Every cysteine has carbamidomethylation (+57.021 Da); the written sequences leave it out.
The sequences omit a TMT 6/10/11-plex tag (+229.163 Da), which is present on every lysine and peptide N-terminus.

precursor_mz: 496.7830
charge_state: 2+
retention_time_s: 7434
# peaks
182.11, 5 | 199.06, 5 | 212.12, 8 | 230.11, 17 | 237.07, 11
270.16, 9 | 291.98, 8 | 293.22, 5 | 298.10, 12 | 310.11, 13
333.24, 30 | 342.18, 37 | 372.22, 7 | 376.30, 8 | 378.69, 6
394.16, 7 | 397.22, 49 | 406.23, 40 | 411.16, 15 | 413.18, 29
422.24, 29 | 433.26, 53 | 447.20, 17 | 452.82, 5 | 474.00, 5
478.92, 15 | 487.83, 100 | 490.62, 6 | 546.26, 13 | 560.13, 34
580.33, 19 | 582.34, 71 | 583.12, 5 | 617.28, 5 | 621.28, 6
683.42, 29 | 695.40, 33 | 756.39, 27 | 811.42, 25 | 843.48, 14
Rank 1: AAPITQY (high, 95%)
Mods: only the fixed ones
Protein match: Afamin (Afm, P36953)
Protein positions: 206-212
Precursor neutral mass: 991.551 Da
Labelled peaks: 487.83 (parent-H2O++), 582.34 (b4+), 683.42 (b5+), 811.42 (b6+), 411.16 (y3+), 310.11 (y2+), 394.16 (y3-NH3+), 372.22 (b2+), 621.28 (y5+), 182.11 (y1+)

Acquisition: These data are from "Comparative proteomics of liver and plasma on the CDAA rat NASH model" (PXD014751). The sample analysed here came from Rattus norvegicus. The sample: strain: Han Wistar (RjHan:WI); time: 12 weeks on diet; diet: CDAA and CSAA animals mixed in one TMT plex. Cleavage enzyme: trypsin. Mass spectrometer Orbitrap Fusion Lumos, fragmentation CID. Fragment tolerance: 0.5 m/z.